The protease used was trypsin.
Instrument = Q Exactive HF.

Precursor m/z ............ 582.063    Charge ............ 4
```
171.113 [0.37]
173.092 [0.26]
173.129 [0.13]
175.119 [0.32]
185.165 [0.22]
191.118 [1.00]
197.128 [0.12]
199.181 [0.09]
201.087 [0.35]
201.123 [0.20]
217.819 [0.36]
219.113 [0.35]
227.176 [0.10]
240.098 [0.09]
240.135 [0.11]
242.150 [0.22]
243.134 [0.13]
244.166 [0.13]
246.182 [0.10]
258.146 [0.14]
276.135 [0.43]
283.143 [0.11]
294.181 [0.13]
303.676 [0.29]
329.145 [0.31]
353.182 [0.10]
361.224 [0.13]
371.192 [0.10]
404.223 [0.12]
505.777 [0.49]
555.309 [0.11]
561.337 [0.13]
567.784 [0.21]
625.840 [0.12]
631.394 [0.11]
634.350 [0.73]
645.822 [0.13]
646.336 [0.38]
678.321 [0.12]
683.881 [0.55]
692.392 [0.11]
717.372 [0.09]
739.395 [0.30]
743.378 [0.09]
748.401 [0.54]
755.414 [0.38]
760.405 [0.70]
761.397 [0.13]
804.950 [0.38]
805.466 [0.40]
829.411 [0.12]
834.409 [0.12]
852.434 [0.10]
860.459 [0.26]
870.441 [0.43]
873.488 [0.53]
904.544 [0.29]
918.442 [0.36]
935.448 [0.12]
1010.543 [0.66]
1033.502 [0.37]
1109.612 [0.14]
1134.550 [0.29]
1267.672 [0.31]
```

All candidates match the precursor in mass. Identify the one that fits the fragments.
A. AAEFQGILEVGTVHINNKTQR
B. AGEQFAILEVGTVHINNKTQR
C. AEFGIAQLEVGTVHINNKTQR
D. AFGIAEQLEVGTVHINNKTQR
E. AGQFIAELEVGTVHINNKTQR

D, that is, AFGIAEQLEVGTVHINNKTQR.

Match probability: 99%
Peak annotations: int(GI) at 171.11; int(AE-CO) at 173.09; int(TV-CO) at 173.13; y1 at 175.12; a2 at 191.12; int(AE) at 201.09; int(TV) at 201.12; b2 at 219.11; int(QL) at 242.15; int(LE) at 243.13; y4-NH3^2 at 258.15; b3 at 276.14; int(AEQ) at 329.15; int(EQL-H2O) at 353.18; int(EQL) at 371.19; y3 at 404.22; y8^2 at 505.78; y9^2 at 555.31; y11-NH3^2 at 625.84; y11^2 at 634.35; y17^3 at 646.34; y12^2 at 683.88; y13-H2O^2 at 739.40; y6-NH3 at 743.38; y13^2 at 748.40; y6 at 760.41; y14^2 at 804.95; y15-NH3^2 at 860.46; y7 at 873.49; y8 at 1010.54; y9 at 1109.61; y11 at 1267.67